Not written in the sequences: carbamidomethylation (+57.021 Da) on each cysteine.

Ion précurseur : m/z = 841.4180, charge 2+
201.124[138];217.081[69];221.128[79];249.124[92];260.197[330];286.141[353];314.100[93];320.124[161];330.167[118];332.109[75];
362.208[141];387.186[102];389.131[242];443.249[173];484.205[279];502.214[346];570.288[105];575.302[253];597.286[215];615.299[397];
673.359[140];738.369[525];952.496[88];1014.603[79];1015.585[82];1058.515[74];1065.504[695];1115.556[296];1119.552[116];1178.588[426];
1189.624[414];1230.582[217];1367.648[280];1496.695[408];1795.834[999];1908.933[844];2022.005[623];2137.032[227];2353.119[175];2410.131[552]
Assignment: GFDALLGYQFFFEK
Chance of being right: 90%
Modified residues: none | Molecular formula: C84H112N16O21 | Intensity explained: 13% | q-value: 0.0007 | Observed mass: 1680.821 Da
What each peak is:
m/z 570.288: y4
m/z 1065.504: y8
m/z 1178.588: y9
m/z 320.124: b3

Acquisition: The enzyme used for digestion was trypsin.